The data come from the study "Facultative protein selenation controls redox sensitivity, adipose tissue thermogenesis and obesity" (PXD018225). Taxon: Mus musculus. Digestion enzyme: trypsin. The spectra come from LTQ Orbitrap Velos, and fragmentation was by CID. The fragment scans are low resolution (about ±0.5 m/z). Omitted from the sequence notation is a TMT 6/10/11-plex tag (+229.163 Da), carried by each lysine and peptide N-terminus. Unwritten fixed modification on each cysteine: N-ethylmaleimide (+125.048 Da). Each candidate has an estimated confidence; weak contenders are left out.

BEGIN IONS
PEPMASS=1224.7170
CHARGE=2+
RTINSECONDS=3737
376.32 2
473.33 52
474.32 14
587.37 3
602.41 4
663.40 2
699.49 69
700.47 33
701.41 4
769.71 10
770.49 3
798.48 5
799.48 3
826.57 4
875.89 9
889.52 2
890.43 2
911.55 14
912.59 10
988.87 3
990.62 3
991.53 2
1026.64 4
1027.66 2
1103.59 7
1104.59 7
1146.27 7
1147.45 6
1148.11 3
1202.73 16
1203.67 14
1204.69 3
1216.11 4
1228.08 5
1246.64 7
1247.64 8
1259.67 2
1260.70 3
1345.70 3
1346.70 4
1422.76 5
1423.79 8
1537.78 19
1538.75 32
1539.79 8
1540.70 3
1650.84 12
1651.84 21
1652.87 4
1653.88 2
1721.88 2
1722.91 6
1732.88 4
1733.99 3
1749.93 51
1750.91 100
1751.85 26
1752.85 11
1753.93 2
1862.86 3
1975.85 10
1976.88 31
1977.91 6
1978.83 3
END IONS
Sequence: KGMNTLVGYDLVPEPK
Est. probability: 99%
Chemical formula: C103[13C]12H189N22[15N]3O30S; Monoisotopic mass: 2447.4067 Da; Error: +5.2 ppm; Intensity explained: 54%; Bond coverage: 13 of 15; Source protein: Cytochrome c oxidase subunit 5A, mitochondrial (Cox5a, P12787); Protein positions: 68-83; Organism: Mus musculus
Explained peaks: y1 (376.32); y2 (473.33); y2 13C (474.32); b1 (587.37); y3 (602.41); y4 (699.49); y4 13C (700.47); b10²⁺ (769.71); y5 (798.48); y5 13C (799.48); b12²⁺ (875.89); b4 (889.52); y6 (911.55); y6 13C (912.59); b5 (990.62); b5 13C (991.53); y7 (1026.64); y7 13C (1027.66); b6 (1103.59); b7 (1202.73); b7 13C (1203.67); y9 (1246.64); b8 (1259.67); y10 (1345.70); b9 (1422.76); b10 (1537.78); b11 (1650.84); a12 (1721.88); b12-NH3 (1732.88); b12-NH3 13C (1733.99); b12 (1749.93); b14 (1975.85)